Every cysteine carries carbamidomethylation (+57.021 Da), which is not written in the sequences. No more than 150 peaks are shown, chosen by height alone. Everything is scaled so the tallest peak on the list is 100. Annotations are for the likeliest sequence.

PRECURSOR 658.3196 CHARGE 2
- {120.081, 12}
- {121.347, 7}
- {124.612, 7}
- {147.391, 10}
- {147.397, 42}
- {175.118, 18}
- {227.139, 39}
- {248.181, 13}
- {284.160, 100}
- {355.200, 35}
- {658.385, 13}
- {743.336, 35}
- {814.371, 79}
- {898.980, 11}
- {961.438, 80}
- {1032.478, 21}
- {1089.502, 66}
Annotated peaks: 175.118 [y1 +R], 743.336 [y5], 814.371 [y6 +A], 961.438 [y7 +F], 1032.478 [y8 +A], 1089.502 [y9 +G], 227.139 [b2 +(ac)-AL], 284.160 [b3 +G], 355.200 [b4 +A], 120.081 [Imm-F]
ID: (ac)-ALGAFAEEYFR
Confidence in the match: 99%
PTMs: acetylation on the N-terminus
Molecular formula: C62H86N14O18
Monoisotopic mass: 1314.6245 Da
Error: +0.1 ppm
Intensity explained: 82%
Taxon: Trichoplusia ni
Precursor neutral mass: 1314.625 Da
Order taken from the database: A1-L2, E7-F10

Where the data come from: Species listed for the study: Spodoptera frugiperda and Trichoplusia ni. Conditions of this sample: strain: High Five; material: cells; extract: tryptic peptides, high pH reversed-phase prefractionated; method: MaxQuant Andromeda peak list, HCD FTMS. Proteins were proteolysed with trypsin. Note that fragments of known charge are reported as if singly charged.